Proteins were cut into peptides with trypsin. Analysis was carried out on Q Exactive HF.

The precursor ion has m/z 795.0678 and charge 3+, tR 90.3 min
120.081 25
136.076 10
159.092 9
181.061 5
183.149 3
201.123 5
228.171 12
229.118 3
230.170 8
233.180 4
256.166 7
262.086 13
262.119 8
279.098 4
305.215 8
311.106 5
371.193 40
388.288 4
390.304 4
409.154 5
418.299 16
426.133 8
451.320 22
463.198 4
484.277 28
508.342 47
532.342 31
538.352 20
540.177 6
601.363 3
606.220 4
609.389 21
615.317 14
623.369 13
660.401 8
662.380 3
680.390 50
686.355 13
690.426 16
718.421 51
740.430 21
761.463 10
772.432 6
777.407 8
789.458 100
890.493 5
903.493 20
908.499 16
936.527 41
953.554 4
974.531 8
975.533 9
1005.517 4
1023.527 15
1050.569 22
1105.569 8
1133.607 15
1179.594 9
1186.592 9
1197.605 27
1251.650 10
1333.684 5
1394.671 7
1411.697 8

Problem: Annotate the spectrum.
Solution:
| m/z | ion |
|---|---|
| 451.32 | y1 |
| 508.34 | y2 |
| 623.37 | y3 |
| 680.39 | y4 |
| 908.50 | y6 |
| 1023.53 | y7 |
| 1186.59 | y8 |
| 418.30 | b1 |
| 532.34 | b2 |
| 718.42 | b3 |
| 789.46 | b4 |
| 936.53 | b5 |
| 1050.57 | b6 |
| 1197.61 | b7 |
| 662.38 | y4-H2O |
| 777.41 | y5-H2O |
| 890.49 | y6-H2O |
| 1005.52 | y7-H2O |
| 772.43 | b4-NH3 |
| 1133.61 | b7-CH4SO |
| 1179.59 | b7-H2O |
| 1411.70 | b9-CH4SO |
| 390.30 | a1 |
| 690.43 | a3 |
| 761.46 | a4 |
| 201.12 | internal DL-CO |
| 229.12 | internal DL |
| 262.09 | internal NM[Oxidation] |
| 262.12 | internal FN |
| 279.10 | internal YD |
| 311.11 | internal M[Oxidation]Y |
| 409.15 | internal FNM[Oxidation] |
| 426.13 | internal M[Oxidation]YD |
| 540.18 | internal NM[Oxidation]YD |
| 120.08 | F immonium |
| 136.08 | Y immonium |
| 159.09 | W immonium |
| 305.22 | whole tag |

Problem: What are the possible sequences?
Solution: [TMTpro]-LNWAFNM[Oxidation]YDLDGDGK[TMTpro]
Confidence: 99%

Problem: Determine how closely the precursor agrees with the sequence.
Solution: Theoretical m/z = 795.0677, thus error = +0.2 ppm.